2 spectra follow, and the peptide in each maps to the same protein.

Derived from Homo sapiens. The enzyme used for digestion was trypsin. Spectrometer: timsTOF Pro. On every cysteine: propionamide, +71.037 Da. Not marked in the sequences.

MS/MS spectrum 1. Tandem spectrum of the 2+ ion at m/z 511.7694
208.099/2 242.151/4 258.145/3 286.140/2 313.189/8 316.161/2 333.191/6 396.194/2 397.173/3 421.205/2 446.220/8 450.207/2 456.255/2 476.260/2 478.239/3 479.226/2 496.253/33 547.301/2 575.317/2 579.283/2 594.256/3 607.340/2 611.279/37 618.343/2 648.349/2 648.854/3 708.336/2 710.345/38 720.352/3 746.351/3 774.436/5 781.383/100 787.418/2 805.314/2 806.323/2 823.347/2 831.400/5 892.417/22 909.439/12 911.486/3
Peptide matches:
#1 LQAVDYASR [99%]
Annotated peaks:
208.099/2(unknown) 242.151/4(b2) 258.145/3(unknown) 286.140/2(int(AVD)) 313.189/8(b3) 316.161/2(y3-NH3) 333.191/6(y3) 396.194/2(unknown) 397.173/3(unknown) 421.205/2(unknown) 446.220/8(y8-H2O^2+) 450.207/2(unknown) 456.255/2(unknown) 476.260/2(unknown) 478.239/3(y4-H2O) 479.226/2(y4-NH3) 496.253/33(y4) 547.301/2(unknown) 575.317/2(unknown) 579.283/2(unknown) 594.256/3(y5-NH3) 607.340/2(unknown) 611.279/37(y5) 618.343/2(unknown) 648.349/2(unknown) 648.854/3(unknown) 708.336/2(unknown) 710.345/38(y6) 720.352/3(unknown) 746.351/3(unknown) 774.436/5(unknown) 781.383/100(y7) 787.418/2(unknown) 805.314/2(unknown) 806.323/2(unknown) 823.347/2(unknown) 831.400/5(b8-NH3) 892.417/22(y8-NH3) 909.439/12(y8) 911.486/3(unknown)

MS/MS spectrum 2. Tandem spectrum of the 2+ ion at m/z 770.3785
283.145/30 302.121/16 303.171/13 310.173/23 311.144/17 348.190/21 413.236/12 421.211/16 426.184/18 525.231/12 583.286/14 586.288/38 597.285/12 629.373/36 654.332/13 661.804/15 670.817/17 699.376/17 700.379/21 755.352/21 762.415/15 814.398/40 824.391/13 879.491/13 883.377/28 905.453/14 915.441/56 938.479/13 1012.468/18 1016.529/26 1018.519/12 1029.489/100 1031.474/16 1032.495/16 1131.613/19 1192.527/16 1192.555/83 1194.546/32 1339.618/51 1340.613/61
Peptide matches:
#1 TVFYNTDLFEYK [99%]
Annotated peaks:
283.145/30(unknown) 302.121/16(unknown) 303.171/13(unknown) 310.173/23(y2) 311.144/17(unknown) 348.190/21(b3) 413.236/12(unknown) 421.211/16(y3-H2O) 426.184/18(unknown) 525.231/12(unknown) 583.286/14(unknown) 586.288/38(y4) 597.285/12(unknown) 629.373/36(unknown) 654.332/13(unknown) 661.804/15(y10-NH3^2+) 670.817/17(unknown) 699.376/17(y5) 700.379/21(unknown) 755.352/21(unknown) 762.415/15(unknown) 814.398/40(y6) 824.391/13(unknown) 879.491/13(unknown) 883.377/28(unknown) 905.453/14(unknown) 915.441/56(y7) 938.479/13(unknown) 1012.468/18(y8-NH3) 1016.529/26(unknown) 1018.519/12(unknown) 1029.489/100(y8) 1031.474/16(unknown) 1032.495/16(unknown) 1131.613/19(unknown) 1192.527/16(unknown) 1192.555/83(y9) 1194.546/32(unknown) 1339.618/51(y10) 1340.613/61(y10 iso1)

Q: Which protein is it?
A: Synaptic vesicle glycoprotein 2A (SV2A, Q7L0J3).

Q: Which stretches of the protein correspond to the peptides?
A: LQAVDYASR (475-483), TVFYNTDLFEYK (554-565).

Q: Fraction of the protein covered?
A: Coverage: 21 of 742 residues, 3%.